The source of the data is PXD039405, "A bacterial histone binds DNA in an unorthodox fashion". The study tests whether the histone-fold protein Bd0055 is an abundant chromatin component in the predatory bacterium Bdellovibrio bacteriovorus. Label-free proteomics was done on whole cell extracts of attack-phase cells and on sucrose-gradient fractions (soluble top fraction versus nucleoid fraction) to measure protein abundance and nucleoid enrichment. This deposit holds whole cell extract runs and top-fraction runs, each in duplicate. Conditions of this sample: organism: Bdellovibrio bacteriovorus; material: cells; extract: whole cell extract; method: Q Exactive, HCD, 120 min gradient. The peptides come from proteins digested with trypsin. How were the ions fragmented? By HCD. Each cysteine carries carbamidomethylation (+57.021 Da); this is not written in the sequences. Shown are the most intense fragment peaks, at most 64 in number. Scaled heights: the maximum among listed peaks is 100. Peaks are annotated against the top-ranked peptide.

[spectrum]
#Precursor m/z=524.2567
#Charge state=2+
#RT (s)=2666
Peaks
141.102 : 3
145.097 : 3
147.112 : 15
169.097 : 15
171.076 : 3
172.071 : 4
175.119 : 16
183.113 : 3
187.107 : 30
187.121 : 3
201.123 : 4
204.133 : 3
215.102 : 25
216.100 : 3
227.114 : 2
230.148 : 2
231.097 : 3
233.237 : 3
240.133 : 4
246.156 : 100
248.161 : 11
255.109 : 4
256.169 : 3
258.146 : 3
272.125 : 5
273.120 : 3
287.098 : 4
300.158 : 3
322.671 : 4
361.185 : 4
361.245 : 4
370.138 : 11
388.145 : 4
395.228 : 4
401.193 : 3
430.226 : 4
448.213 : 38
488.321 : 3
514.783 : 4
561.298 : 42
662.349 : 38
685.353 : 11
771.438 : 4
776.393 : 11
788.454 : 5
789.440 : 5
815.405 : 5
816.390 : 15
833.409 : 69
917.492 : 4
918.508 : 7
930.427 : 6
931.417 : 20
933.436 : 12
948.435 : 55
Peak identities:
ion	m/z
y1 +R	175.119
y2 +A	246.156
y3 +D	361.185
y4 +S	448.213
y5 +I	561.298
y6 +T	662.349
y7 +N	776.393
y8 +G	833.409
y9 +D	948.435
b2 +VD	215.102
b3 +G	272.125
y6-H2O++	322.671
y8-H2O	815.405
y8-NH3	816.390
y9-H2O	930.427
y9-NH3	931.417
a2	187.107
int GN	172.071
int IS-H2O	183.113
int IS	201.123
int NT	216.100
int GNT-H2O	255.109
int GNT	273.120
int DGN	287.098
int DGNT	388.145
Sequence: VDGNTISDAR
Confidence in the match: firm
Modified residues: none; Chemical formula: C41H70N14O18; Monoisotopic mass: 1046.4993 Da; Error: -0.4 ppm; Bond coverage: 9 of 9; From protein: Xanthine dehydrogenase (B9G79_06140, A0A1Z3N6T0); Position in protein: 401-410; Species: Bdellovibrio bacteriovorus; Order not shown by the fragments: none
Probable second peptide in the scan: KEQALDITK, charge 2, m/z 523.30; its peaks: y1 147.112, y2 248.161, b2 258.146, y3 361.245, b6 685.353, y7 788.454, y8 917.492